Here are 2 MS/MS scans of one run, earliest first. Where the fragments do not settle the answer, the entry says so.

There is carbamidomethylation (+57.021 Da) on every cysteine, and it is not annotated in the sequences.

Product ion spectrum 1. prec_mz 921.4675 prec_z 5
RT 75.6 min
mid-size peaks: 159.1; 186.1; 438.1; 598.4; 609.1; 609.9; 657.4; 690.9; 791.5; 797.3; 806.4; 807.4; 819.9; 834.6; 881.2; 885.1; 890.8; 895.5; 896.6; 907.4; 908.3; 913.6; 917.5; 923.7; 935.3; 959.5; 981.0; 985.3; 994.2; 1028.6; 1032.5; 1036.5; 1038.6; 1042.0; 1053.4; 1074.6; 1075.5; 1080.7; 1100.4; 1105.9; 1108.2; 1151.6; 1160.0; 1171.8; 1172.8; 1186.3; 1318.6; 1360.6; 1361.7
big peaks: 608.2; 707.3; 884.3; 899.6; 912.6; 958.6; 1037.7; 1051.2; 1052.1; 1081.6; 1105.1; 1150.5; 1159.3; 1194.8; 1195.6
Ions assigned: nothing assigned
First choice: not identified

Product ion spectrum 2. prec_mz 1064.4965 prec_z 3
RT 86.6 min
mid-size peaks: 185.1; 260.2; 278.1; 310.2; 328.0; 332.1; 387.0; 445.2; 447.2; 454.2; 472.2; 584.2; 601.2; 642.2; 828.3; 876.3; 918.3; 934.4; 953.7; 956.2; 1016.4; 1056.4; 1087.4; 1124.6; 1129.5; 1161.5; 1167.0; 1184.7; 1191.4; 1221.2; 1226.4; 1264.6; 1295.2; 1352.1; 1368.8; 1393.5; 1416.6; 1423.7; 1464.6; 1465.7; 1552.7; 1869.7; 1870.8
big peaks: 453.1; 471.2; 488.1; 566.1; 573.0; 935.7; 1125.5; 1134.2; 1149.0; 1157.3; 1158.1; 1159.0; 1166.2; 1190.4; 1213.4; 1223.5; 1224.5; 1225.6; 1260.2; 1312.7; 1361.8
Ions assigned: nothing assigned
First choice: no peptide assigned

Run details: The biological source of the sample is Homo sapiens. Cleavage enzyme: trypsin. Instrument: Orbitrap Fusion Lumos, HCD. Fragment masses are of low resolution, good to about 0.5 m/z.